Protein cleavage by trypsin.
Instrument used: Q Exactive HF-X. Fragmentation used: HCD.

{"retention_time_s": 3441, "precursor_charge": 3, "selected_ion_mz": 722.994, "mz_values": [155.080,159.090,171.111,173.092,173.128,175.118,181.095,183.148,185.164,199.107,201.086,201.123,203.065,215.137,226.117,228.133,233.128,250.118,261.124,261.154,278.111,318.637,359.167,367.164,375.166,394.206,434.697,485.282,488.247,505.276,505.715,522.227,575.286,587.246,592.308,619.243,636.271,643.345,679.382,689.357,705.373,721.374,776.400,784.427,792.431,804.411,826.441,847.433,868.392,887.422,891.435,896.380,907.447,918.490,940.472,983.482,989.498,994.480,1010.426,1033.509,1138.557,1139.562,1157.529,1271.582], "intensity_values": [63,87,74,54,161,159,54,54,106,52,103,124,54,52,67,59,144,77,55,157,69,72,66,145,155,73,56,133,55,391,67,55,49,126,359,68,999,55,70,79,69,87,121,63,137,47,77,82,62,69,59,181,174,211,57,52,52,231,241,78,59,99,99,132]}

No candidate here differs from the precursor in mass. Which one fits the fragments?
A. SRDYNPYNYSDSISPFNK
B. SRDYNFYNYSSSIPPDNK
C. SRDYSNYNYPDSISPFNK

SRDYNPYNYSDSISPFNK (A). Ion matches (b and y): 17 for A, 5 for B and 7 for C.

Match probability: 99%
Assigned peaks:
- int(SI-CO), 173.128
- int(SI), 201.123
- int(SD), 203.065
- int(YN-CO), 250.118
- y2, 261.154
- int(YN), 278.111
- b5²⁺, 318.637
- b3, 359.167
- b6²⁺, 367.164
- int(YNP), 375.166
- y4-NH3, 488.247
- y4, 505.276
- b8²⁺, 505.715
- b4, 522.227
- y5-NH3, 575.286
- b9²⁺, 587.246
- y5, 592.308
- b5-NH3, 619.243
- b5, 636.271
- y7, 792.431
- a7, 868.392
- b7, 896.380
- y8, 907.447
- y9, 994.480
- b8, 1010.426
- y10, 1157.529
- y11, 1271.582